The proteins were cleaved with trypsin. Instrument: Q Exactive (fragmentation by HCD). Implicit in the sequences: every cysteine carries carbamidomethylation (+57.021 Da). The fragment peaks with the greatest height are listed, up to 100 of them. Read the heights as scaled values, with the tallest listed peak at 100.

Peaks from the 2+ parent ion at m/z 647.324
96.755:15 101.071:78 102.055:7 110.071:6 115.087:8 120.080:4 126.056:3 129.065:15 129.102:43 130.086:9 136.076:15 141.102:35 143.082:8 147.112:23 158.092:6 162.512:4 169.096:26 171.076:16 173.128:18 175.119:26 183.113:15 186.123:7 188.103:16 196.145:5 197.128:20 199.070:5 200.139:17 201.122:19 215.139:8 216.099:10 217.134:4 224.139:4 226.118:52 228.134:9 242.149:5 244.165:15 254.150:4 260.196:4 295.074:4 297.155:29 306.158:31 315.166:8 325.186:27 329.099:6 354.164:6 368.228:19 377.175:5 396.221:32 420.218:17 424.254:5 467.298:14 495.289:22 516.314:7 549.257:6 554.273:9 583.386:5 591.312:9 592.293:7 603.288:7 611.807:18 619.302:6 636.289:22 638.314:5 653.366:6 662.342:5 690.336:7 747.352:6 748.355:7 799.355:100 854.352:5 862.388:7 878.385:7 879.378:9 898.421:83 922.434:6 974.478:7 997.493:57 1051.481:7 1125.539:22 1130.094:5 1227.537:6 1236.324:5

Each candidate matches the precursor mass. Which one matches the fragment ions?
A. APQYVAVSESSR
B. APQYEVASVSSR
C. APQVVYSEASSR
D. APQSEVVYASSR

The answer is APQVVYSEASSR, option C. Series b and y, matched ions: 6 for A, 6 for B, 13 for C and 7 for D.

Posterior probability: 99%
Matched peaks:
101.07 Imm-Q
102.06 Imm-E
136.08 Imm-Y
141.10 a2+
158.09 y1-NH3+
169.10 b2+
175.12 y1+
200.14 int(QV-CO)
226.12 int(PQ)
228.13 int(QV)
297.16 b3+
325.19 int(PQV)
368.23 a4+
396.22 b4+
420.22 y4+
424.25 int(PQVV)
467.30 a5+
495.29 b5+
549.26 y5+
554.27 y10-H2O++
603.29 y11-NH3++
611.81 y11++
636.29 y6+
638.31 p-H2O++
799.36 y7+
898.42 y8+
997.49 y9+
1125.54 y10+